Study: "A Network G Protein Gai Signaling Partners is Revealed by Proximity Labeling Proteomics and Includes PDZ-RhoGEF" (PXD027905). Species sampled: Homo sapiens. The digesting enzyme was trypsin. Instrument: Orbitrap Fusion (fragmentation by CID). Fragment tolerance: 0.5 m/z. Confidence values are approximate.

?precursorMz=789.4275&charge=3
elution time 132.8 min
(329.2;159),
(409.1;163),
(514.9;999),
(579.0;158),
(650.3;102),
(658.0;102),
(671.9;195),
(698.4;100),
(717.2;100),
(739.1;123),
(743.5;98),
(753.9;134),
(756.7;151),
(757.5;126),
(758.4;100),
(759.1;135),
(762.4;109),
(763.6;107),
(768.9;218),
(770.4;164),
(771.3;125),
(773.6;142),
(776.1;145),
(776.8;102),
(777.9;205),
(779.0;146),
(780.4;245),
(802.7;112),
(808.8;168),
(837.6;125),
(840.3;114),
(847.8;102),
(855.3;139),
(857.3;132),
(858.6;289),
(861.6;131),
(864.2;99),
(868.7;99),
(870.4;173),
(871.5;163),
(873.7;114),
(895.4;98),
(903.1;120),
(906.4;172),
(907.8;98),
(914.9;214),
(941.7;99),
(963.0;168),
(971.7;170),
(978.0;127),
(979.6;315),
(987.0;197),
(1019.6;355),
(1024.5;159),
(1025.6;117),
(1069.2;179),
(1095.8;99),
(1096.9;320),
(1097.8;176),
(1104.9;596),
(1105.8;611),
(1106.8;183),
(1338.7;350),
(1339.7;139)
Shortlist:
  (+229.16)-VINK(+229.16)DQWC(+57.02)NVLEFSR	0.99
Mods: a TMT 6/10/11-plex tag on the N-terminus, a TMT 6/10/11-plex tag on K4 and carbamidomethylation on C8 | Calculated mass: 2365.2618 Da | Error: -0.5 ppm | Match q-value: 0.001 | Source protein: DCN1-like protein 4 (DCUN1D4, Q92564) | Neutral mass: 2365.261 Da
Interpreted peaks:
(329.2;159) "b1",
(409.1;163) "y3",
(514.9;999) "b5^2",
(579.0;158) "b6^2",
(650.3;102) "?",
(658.0;102) "?",
(671.9;195) "b7^2",
(698.4;100) "?",
(717.2;100) "?",
(739.1;123) "?",
(743.5;98) "?",
(753.9;134) "?",
(756.7;151) "?",
(757.5;126) "?",
(758.4;100) "?",
(759.1;135) "?",
(762.4;109) "?",
(763.6;107) "?",
(768.9;218) "?",
(770.4;164) "?",
(771.3;125) "?",
(773.6;142) "?",
(776.1;145) "?",
(776.8;102) "?",
(777.9;205) "?",
(779.0;146) "?",
(780.4;245) "?",
(802.7;112) "?",
(808.8;168) "b9^2",
(837.6;125) "?",
(840.3;114) "?",
(847.8;102) "?",
(855.3;139) "?",
(857.3;132) "?",
(858.6;289) "b10^2",
(861.6;131) "?",
(864.2;99) "?",
(868.7;99) "?",
(870.4;173) "?",
(871.5;163) "?",
(873.7;114) "?",
(895.4;98) "?",
(903.1;120) "?",
(906.4;172) "?",
(907.8;98) "?",
(914.9;214) "b11^2",
(941.7;99) "?",
(963.0;168) "y13^2",
(971.7;170) "?",
(978.0;127) "?",
(979.6;315) "b12^2",
(987.0;197) "?",
(1019.6;355) "y14^2",
(1024.5;159) "y8",
(1025.6;117) "y8 iso1",
(1069.2;179) "?",
(1095.8;99) "?",
(1096.9;320) "b14^2",
(1097.8;176) "?",
(1104.9;596) "?",
(1105.8;611) "?",
(1106.8;183) "?",
(1338.7;350) "y10",
(1339.7;139) "y10 iso1"